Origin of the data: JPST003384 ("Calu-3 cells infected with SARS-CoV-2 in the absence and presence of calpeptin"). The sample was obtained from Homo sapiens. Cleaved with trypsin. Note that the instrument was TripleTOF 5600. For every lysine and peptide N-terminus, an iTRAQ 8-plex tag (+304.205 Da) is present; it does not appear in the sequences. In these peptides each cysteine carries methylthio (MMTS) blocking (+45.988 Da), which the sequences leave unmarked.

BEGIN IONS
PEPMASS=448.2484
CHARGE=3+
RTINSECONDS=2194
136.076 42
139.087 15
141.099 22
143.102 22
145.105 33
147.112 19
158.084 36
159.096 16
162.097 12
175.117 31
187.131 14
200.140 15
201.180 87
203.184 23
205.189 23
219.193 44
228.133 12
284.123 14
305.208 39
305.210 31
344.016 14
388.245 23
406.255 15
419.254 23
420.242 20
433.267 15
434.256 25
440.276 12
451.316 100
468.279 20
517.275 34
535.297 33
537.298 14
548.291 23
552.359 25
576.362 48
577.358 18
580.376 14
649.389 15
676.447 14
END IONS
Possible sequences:
1. YSGTLNLDR [good, 90%]
Mods: only the fixed ones
Calculated mass: 1341.7195 Da
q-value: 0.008
Protein: Fatty acid synthase (FASN, P49327)
Taxon: Homo sapiens
Residues the ladder does not order: S2-L5, N6-D8
Fragment annotation: immonium Y 136.076, y1 175.117, cleaved tag 305.210, a1 440.276, b1 468.279, y4 517.275, b2-H2O 537.298